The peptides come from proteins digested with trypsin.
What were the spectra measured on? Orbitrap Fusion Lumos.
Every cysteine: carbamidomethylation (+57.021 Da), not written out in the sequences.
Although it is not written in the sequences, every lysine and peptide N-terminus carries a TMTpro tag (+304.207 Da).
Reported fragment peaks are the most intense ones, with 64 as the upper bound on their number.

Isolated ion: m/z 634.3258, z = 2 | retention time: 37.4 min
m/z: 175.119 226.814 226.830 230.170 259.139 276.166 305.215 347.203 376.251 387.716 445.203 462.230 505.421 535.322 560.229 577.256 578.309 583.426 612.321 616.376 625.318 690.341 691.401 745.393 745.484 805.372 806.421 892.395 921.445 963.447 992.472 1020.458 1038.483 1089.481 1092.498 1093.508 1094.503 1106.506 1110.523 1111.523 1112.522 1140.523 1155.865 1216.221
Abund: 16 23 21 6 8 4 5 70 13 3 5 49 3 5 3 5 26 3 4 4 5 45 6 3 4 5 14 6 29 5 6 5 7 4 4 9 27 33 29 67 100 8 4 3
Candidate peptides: {"ASDLDDATR": 0.99}
Modifications: only the fixed ones; Molecular formula: C45[13C]7H87N13[15N]2O21; Theoretical neutral mass: 1266.6376 Da; Error: -0.5 ppm; Intensity explained: 44%; Bonds covered: 8 of 8; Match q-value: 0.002; Measured neutral mass: 1266.637 Da; Termini: one end was not made by the enzyme
Identified fragments: y1 at 175.119, y2 at 276.166, y3 at 347.203, y4 at 462.230, y5 at 577.256, y6 at 690.341, y7 at 805.372, y8 at 892.395, b1 at 376.251, b3 at 578.309, b5 at 806.421, b6 at 921.445, y2-NH3 at 259.139, y4-NH3 at 445.203, y5-NH3 at 560.229, p-H2O^2 at 625.318, cleaved tag at 305.215